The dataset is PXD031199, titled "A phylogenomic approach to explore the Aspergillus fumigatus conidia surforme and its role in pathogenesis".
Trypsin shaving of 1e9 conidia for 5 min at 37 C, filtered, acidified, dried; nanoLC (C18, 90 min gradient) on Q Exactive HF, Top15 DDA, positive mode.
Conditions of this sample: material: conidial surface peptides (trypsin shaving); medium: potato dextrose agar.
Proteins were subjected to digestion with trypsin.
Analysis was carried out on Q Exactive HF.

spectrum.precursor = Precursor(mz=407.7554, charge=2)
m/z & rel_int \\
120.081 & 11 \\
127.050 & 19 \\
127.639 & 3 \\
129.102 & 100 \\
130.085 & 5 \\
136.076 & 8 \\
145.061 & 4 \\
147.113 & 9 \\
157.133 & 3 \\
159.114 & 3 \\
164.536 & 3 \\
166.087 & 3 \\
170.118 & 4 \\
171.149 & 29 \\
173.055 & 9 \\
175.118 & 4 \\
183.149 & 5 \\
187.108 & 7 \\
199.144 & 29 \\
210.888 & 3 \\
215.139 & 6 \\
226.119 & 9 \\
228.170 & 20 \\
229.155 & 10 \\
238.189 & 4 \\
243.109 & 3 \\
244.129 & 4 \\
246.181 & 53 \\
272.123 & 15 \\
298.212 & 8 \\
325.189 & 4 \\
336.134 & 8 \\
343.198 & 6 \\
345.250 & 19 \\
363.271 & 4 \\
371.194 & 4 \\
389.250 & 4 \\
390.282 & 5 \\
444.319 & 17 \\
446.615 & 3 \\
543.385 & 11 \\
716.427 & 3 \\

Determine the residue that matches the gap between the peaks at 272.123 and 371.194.
A gap of 99.071 fits valine (V), residue mass 99.068.

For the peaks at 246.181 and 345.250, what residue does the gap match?
The separation is 99.069, consistent with valine (V) at residue mass 99.068.

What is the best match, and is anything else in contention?
GDVVVVKV
Confidence in the match: 99%

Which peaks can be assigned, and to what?
y2 (246.181), y2-H2O (228.170), y3 (345.250), y4 (444.319), b3 (272.123), y5 (543.385), y2-NH3 (229.155), b2 (173.055), VVV internal (298.212), a4 (343.198), b4 (371.194), a2 (145.061), a3 (244.129)

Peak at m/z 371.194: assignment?
m/z 371.194 is labelled b4, which refers to the first 4 residues (GDVV), charge 1+.